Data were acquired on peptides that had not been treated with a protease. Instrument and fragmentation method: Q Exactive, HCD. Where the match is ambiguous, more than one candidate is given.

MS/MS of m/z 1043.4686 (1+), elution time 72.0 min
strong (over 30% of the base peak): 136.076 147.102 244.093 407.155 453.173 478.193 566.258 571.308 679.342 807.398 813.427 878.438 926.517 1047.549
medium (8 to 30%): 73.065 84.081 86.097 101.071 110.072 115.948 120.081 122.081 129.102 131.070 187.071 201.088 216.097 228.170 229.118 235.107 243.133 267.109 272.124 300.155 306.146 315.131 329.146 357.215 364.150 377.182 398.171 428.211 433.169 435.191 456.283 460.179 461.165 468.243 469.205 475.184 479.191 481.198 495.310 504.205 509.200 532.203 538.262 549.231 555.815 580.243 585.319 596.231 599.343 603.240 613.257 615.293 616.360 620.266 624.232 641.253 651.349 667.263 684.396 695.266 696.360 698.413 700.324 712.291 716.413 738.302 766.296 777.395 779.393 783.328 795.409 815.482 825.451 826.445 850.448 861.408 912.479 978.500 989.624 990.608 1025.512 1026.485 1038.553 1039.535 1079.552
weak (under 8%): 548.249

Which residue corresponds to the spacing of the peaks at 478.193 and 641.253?
That is a gap of 163.060, so it matches tyrosine (Y) (residue mass 163.063).

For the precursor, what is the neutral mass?
1042.461 Da, where the mass equals 1 times (m/z − 1.00728).

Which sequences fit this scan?
NEYAYAAEL (99%)

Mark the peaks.
86.097 -> Imm-L/I | 136.076 -> Imm-Y | 216.097 -> a2 | 243.133 -> y2-H2O | 244.093 -> b2 | 272.124 -> int AAE | 306.146 -> int AYA | 364.150 -> int EYA | 377.182 -> int AYAA | 398.171 -> int YAY | 407.155 -> b3 | 460.179 -> b4-H2O | 461.165 -> b4-NH3 | 469.205 -> int YAYA | 478.193 -> b4 | 613.257 -> a5 | 624.232 -> b5-NH3 | 641.253 -> b5 | 695.266 -> b6-NH3 | 712.291 -> b6 | 766.296 -> b7-NH3 | 783.328 -> b7